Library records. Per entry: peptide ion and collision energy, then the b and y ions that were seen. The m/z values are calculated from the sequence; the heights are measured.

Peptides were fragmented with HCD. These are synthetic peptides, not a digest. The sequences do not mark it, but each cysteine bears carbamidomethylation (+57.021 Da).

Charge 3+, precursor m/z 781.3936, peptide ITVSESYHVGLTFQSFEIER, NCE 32
#1 175.119 : 28 "y1"
#2 215.139 : 55 "b2"
#3 304.162 : 5 "y2"
#4 417.246 : 5 "y3"
#5 546.288 : 12 "y4"
#6 693.357 : 16 "y5"
#7 780.377 : 72 "b7"
#8 781.896 : 100 "b14²⁺"
#9 906.949 : 14 "y15²⁺"
#10 908.447 : 21 "y7"
#11 971.471 : 20 "y16²⁺"
#12 1014.987 : 35 "y17²⁺"
#13 1016.505 : 15 "b9"
#14 1055.516 : 27 "y8"
#15 1064.521 : 46 "y18²⁺"
#16 1073.526 : 10 "b10"
#17 1115.045 : 18 "y19²⁺"
#18 1156.563 : 21 "y9"
#19 1269.647 : 5 "y10"
#20 1326.669 : 31 "y11"
#21 1425.737 : 14 "y12"

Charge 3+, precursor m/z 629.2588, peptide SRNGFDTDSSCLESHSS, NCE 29
#1 106.050 : 20 "y1"
#2 193.082 : 9 "y2"
#3 244.140 : 13 "b2"
#4 330.141 : 42 "y3"
#5 339.154 : 13 "b6²⁺"
#6 389.678 : 18 "b7²⁺"
#7 410.169 : 28 "y7²⁺"
#8 415.205 : 9 "b4"
#9 417.173 : 54 "y4"
#10 447.191 : 23 "b8²⁺"
#11 453.685 : 13 "y8²⁺"
#12 490.707 : 34 "b9²⁺"
#13 546.215 : 87 "y5"
#14 562.273 : 45 "b5"
#15 605.238 : 10 "y11²⁺"
#16 659.299 : 100 "y6"
#17 677.300 : 89 "b6"
#18 778.348 : 27 "b7"
#19 819.330 : 71 "y7"
#20 893.375 : 76 "b8"
#21 906.362 : 44 "y8"
#22 980.407 : 25 "b9"
#23 993.394 : 32 "y9"
#24 1067.439 : 22 "b10"
#25 1108.421 : 9 "y10"
#26 1227.469 : 14 "b11"

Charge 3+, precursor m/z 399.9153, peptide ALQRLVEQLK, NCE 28
#1 147.113 : 11 "y1"
#2 185.128 : 8 "b2"
#3 235.148 : 2 "b4²⁺"
#4 260.197 : 8 "y2"
#5 388.255 : 3 "y3"
#6 443.279 : 7 "y7²⁺"
#7 469.288 : 3 "b4"
#8 507.309 : 100 "y8²⁺"
#9 517.298 : 8 "y4"
#10 563.851 : 36 "y9²⁺"
#11 582.372 : 3 "b5"
#12 616.366 : 4 "y5"
#13 729.451 : 2 "y6"

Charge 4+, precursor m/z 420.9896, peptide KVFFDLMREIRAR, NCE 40
#1 175.119 : 42 "y1"
#2 201.632 : 3 "y3²⁺"
#3 228.171 : 4 "b2"
#4 246.156 : 19 "y2"
#5 258.174 : 100 "y4²⁺"
#6 311.180 : 1 "y7³⁺"
#7 322.696 : 4 "y5²⁺"
#8 348.875 : 45 "y8³⁺"
#9 375.239 : 1 "b3"
#10 387.217 : 4 "y9³⁺"
#11 400.746 : 3 "y6²⁺"
#12 402.257 : 2 "y3"
#13 436.240 : 16 "y10³⁺"
#14 441.233 : 3 "b7²⁺"
#15 479.267 : 2 "b11³⁺"
#16 485.263 : 36 "y11³⁺"
#17 518.285 : 8 "y12³⁺"
#18 519.284 : 1 "b8²⁺"
#19 522.307 : 1 "b4"
#20 522.808 : 31 "y8²⁺"
#21 580.322 : 21 "y9²⁺"
#22 637.334 : 4 "b5"
#23 644.384 : 3 "y5"
#24 653.856 : 32 "y10²⁺"
#25 718.398 : 3 "b11²⁺"
#26 727.390 : 18 "y11²⁺"
#27 1166.603 : 1 "b9"

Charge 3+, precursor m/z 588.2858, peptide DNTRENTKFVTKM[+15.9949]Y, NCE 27
#1 329.117 : 27 "y2"
#2 480.231 : 9 "b8²⁺"
#3 553.765 : 36 "b9²⁺"
#4 558.259 : 27 "y4"
#5 603.299 : 18 "b10²⁺"
#6 657.328 : 27 "y5"
#7 717.870 : 100 "b12²⁺"
#8 730.311 : 18 "b6"
#9 804.396 : 45 "y6"
#10 831.359 : 36 "b7"
#11 959.454 : 9 "b8"

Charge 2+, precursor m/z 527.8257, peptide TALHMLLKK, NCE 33
#1 147.113 : 100 "y1"
#2 173.092 : 36 "b2"
#3 275.208 : 21 "y2"
#4 286.176 : 6 "b3"
#5 385.241 : 39 "y6²⁺"
#6 388.292 : 7 "y3"
#7 423.235 : 21 "b4"
#8 441.783 : 28 "y7²⁺"
#9 477.302 : 15 "y8²⁺"
#10 501.376 : 11 "y4"
#11 554.276 : 28 "b5"
#12 632.416 : 34 "y5"
#13 667.360 : 31 "b6"
#14 769.475 : 36 "y6"
#15 780.444 : 16 "b7"
#16 882.559 : 16 "y7"

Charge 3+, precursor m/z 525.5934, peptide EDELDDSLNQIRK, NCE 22
#1 245.077 : 3 "b2"
#2 329.703 : 2 "y5²⁺"
#3 374.119 : 1 "b3"
#4 386.245 : 2 "y6²⁺"
#5 429.761 : 8 "y7²⁺"
#6 487.275 : 26 "y8²⁺"
#7 544.788 : 100 "y9²⁺"
#8 601.330 : 43 "y10²⁺"
#9 658.399 : 1 "y5"
#10 665.852 : 16 "y11²⁺"
#11 723.365 : 4 "y12²⁺"

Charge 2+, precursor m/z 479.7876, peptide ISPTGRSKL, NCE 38
#1 132.102 : 4 "y1"
#2 201.123 : 17 "b2"
#3 260.197 : 2 "y2"
#4 331.203 : 2 "y6²⁺"
#5 347.229 : 3 "y3"
#6 379.730 : 79 "y7²⁺"
#7 414.240 : 6 "b8²⁺"
#8 423.246 : 12 "y8²⁺"
#9 503.330 : 2 "y4"
#10 560.352 : 35 "y5"
#11 661.399 : 95 "y6"
#12 758.452 : 100 "y7"
#13 827.473 : 4 "b8"
#14 845.484 : 32 "y8"

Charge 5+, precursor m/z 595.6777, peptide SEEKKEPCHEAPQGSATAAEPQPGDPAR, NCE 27
#1 175.119 : 2 "y1"
#2 217.082 : 1 "b2"
#3 306.659 : 30 "y6²⁺"
#4 343.209 : 25 "y3"
#5 419.214 : 21 "y8²⁺"
#6 458.236 : 2 "y4"
#7 515.257 : 6 "y5"
#8 517.568 : 4 "b13³⁺"
#9 536.575 : 4 "b14³⁺"
#10 565.586 : 3 "b15³⁺"
#11 589.265 : 3 "b16³⁺"
#12 612.310 : 100 "y6"
#13 622.948 : 9 "b17³⁺"
#14 627.775 : 1 "b10²⁺"
#15 646.627 : 5 "b18³⁺"
#16 663.293 : 16 "b11²⁺"
#17 670.306 : 8 "b19³⁺"
#18 711.820 : 2 "b12²⁺"
#19 713.320 : 4 "b20³⁺"
#20 731.357 : 1 "b6"
#21 740.369 : 2 "y7"
#22 775.849 : 7 "b13²⁺"
#23 804.360 : 6 "b14²⁺"
#24 837.421 : 11 "y8"
#25 847.876 : 5 "b15²⁺"
#26 883.394 : 9 "b16²⁺"
#27 933.918 : 5 "b17²⁺"
#28 969.437 : 10 "b18²⁺"
#29 1004.955 : 10 "b19²⁺"
#30 1069.476 : 8 "b20²⁺"

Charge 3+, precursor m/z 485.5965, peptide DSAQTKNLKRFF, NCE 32
#1 166.086 : 12 "y1"
#2 203.066 : 29 "b2"
#3 274.103 : 2 "b3"
#4 313.155 : 3 "y2"
#5 355.721 : 5 "y5²⁺"
#6 402.162 : 2 "b4"
#7 412.742 : 8 "y6²⁺"
#8 469.256 : 14 "y3"
#9 476.790 : 16 "y7²⁺"
#10 527.314 : 63 "y8²⁺"
#11 591.343 : 42 "y9²⁺"
#12 597.351 : 26 "y4"
#13 626.862 : 100 "y10²⁺"
#14 645.352 : 2 "b11²⁺"
#15 670.378 : 23 "y11²⁺"
#16 710.435 : 13 "y5"
#17 745.348 : 3 "b7"
#18 824.478 : 27 "y6"
#19 952.573 : 8 "y7"
#20 1053.620 : 8 "y8"

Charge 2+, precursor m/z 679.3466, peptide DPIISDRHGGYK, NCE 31
#1 147.113 : 3 "y1"
#2 213.087 : 18 "b2"
#3 310.176 : 2 "y2"
#4 326.171 : 25 "b3"
#5 367.198 : 3 "y3"
#6 424.219 : 5 "y4"
#7 439.255 : 4 "b4"
#8 460.223 : 2 "y8²⁺"
#9 516.765 : 9 "y9²⁺"
#10 524.762 : 3 "b10²⁺"
#11 526.287 : 2 "b5"
#12 561.278 : 3 "y5"
#13 573.307 : 8 "y10²⁺"
#14 606.294 : 5 "b11²⁺"
#15 621.833 : 100 "y11²⁺"
#16 717.379 : 8 "y6"
#17 832.406 : 4 "y7"
#18 919.438 : 35 "y8"
#19 1032.522 : 32 "y9"
#20 1145.606 : 8 "y10"

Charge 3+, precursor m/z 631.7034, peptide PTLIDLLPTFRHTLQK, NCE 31
#1 147.113 : 25 "y1"
#2 199.108 : 63 "b2"
#3 275.171 : 14 "y2"
#4 312.192 : 33 "b3"
#5 388.255 : 8 "y3"
#6 425.276 : 6 "b4"
#7 489.303 : 6 "y4"
#8 540.303 : 18 "b5"
#9 564.320 : 82 "y9²⁺"
#10 620.862 : 27 "y10²⁺"
#11 626.362 : 8 "y5"
#12 653.387 : 10 "b6"
#13 677.404 : 35 "y11²⁺"
#14 734.917 : 76 "y12²⁺"
#15 753.427 : 6 "b13²⁺"
#16 782.463 : 8 "y6"
#17 791.459 : 76 "y13²⁺"
#18 809.969 : 4 "b14²⁺"
#19 848.001 : 71 "y14²⁺"
#20 873.999 : 2 "b15²⁺"
#21 898.525 : 51 "y15²⁺"
#22 929.532 : 6 "y7"
#23 1030.579 : 6 "y8"
#24 1111.640 : 4 "b10"
#25 1127.632 : 100 "y9"
#26 1240.716 : 10 "y10"
#27 1353.800 : 4 "y11"
#28 1468.827 : 6 "y12"

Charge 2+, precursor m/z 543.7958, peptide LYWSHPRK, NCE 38
#1 147.113 : 51 "y1"
#2 269.166 : 11 "y4²⁺"
#3 277.155 : 20 "b2"
#4 400.267 : 56 "y3"
#5 487.254 : 11 "y7²⁺"
#6 537.326 : 23 "y4"
#7 624.358 : 92 "y5"
#8 810.437 : 100 "y6"
#9 973.500 : 25 "y7"